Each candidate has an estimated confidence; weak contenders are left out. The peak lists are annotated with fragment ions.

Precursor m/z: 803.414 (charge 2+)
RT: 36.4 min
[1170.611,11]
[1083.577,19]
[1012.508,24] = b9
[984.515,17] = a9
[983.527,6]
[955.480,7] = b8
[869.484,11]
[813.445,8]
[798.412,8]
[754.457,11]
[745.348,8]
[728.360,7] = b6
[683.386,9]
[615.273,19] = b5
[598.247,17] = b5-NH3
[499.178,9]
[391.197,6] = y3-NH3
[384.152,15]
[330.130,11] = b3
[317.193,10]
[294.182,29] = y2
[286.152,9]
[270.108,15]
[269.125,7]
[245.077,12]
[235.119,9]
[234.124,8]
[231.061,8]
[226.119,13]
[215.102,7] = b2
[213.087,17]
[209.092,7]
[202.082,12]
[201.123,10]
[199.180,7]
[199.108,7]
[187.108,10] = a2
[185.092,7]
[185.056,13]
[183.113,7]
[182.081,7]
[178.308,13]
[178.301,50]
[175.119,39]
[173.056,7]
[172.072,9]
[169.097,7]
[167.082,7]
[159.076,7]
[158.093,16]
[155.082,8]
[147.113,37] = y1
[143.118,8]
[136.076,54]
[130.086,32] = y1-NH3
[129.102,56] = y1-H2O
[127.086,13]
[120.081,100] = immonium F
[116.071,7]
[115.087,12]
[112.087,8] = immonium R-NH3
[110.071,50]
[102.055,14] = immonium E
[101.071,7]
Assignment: VDDERIINGVSNFK
Estimated probability: 99%
Modified residues: none | Elemental formula: C69H112N20O24 | Theoretical neutral mass: 1604.8158 Da | Matched intensity: 39% | Bonds covered: 8 of 13 | Precursor neutral mass: 1604.813 Da

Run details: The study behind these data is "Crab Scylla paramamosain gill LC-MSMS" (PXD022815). Organism: Scylla paramamosain. Digestion enzyme: trypsin. Peptides were fragmented with HCD and the spectra were recorded on Orbitrap Fusion Lumos.